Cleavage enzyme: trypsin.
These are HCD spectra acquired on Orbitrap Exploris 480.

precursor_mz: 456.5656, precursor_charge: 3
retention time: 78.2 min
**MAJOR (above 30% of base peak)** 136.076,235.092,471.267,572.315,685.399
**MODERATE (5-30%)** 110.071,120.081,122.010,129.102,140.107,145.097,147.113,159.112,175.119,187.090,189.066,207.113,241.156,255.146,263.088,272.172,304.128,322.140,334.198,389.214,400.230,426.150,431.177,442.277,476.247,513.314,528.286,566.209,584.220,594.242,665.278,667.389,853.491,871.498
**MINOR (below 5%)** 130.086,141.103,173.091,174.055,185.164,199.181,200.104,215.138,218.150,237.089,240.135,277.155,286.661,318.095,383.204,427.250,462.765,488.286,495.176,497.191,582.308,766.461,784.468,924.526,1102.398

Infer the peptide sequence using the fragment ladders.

From precursor m/z 456.5656 and charge 3+, the neutral mass comes to 1366.675 Da.

Reading from the C-terminal end, the y series starts at water plus a proton (19.018):
y1 175.119: +156.101 = R
y2 272.172: +97.053 = P
y3 400.230: +128.058 = Q
y4 471.267: +71.037 = A
y5 572.315: +101.048 = T
y6 685.399: +113.084 = L/I
y7 784.468: +99.069 = V
y8 871.498: +87.030 = S
Beyond the last y ion, up to the whole peptide (MH+): 496.18 = a gap, not read here

From a start of one proton (1.007), the b ions read from the N-terminal end:
b2 263.088: +262.081 = a gap (could be C(+45.99) + L/I, or D + F, or D + M(+15.99), or M + M, in either order)
b3 426.150: +163.062 = Y
b4 497.191: +71.041 = A
b5 584.220: +87.029 = S

Reading, N- to C-terminus: {262.081}YASVLTAQPR (unresolved stretches are given as masses). L stands for leucine or isoleucine, which have the same mass.

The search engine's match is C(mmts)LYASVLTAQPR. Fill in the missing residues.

262.081: C(mmts)L, 262.081 by calculation
Calculated mass 1366.674 Da; observed 1366.675 Da.

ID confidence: 99%
Explained peaks:
a1: 122.01
imm. Y: 136.08
TA-CO internal: 145.10
TA internal: 173.09
y1: 175.12
AQ internal: 200.10
LT internal: 215.14
a2: 235.09
y2-NH3: 255.15
b2: 263.09
y2: 272.17
LY internal: 277.16
y5++: 286.66
YAS-H2O internal: 304.13
YAS internal: 322.14
y6-H2O++: 334.20
y3-NH3: 383.20
y3: 400.23
b3: 426.15
y8-H2O++: 427.25
y9-H2O++: 462.77
y4: 471.27
b4: 497.19
b5-H2O: 566.21
y5: 572.32
b5: 584.22
b6-H2O: 665.28
y6-H2O: 667.39
y6: 685.40
y7-H2O: 766.46
y7: 784.47
y8-H2O: 853.49
y8: 871.50
y9-H2O: 924.53